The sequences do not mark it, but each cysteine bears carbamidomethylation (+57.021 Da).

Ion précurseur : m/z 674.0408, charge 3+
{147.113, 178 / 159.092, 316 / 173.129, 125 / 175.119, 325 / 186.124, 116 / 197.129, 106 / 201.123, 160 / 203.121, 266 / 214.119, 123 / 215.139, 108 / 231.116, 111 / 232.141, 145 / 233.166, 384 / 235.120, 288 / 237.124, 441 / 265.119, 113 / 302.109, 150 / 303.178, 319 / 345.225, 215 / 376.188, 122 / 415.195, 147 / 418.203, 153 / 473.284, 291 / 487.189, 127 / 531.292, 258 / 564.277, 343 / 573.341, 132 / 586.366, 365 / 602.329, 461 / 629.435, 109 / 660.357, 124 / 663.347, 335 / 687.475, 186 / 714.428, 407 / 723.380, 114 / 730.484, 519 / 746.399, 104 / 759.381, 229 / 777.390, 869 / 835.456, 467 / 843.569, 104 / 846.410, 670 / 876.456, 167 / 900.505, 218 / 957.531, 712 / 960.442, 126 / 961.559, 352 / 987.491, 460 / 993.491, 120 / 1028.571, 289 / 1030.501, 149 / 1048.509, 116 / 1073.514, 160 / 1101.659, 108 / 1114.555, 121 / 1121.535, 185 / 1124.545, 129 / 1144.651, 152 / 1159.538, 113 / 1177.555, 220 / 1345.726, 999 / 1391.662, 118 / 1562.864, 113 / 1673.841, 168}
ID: HPSEIVNVGDEITVK[+43.0058]VLK - fairly confident, 85%
Elemental formula: C89H150N24O29
Theoretical neutral mass: 2019.1001 Da
Mass error: +0.3 ppm
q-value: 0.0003
Organism: Enterobacter cloacae
Peak labels:
mz,ion
147.113,y1
235.120,b2
564.277,b5
629.435,y5
663.347,b6
730.484,y6
759.381,b7-H2O
777.390,b7
843.569,y7
876.456,b8
1030.501,b10-H2O
1048.509,b10
1144.651,y10
1159.538,b11-H2O
1177.555,b11

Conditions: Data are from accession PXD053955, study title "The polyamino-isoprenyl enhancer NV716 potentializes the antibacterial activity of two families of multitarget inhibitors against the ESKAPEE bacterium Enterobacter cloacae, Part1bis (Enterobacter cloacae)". Sample source (organism): Enterobacter cloacae. The sample: strain: ATCC 23355; material: cell lysate; extract: streptavidin enrichment of click-labelled proteins. enzyme=trypsin. MS/MS acquired on Q Exactive Plus. Processing: isotope clusters collapsed and converted to charge 1; other peaks left as measured.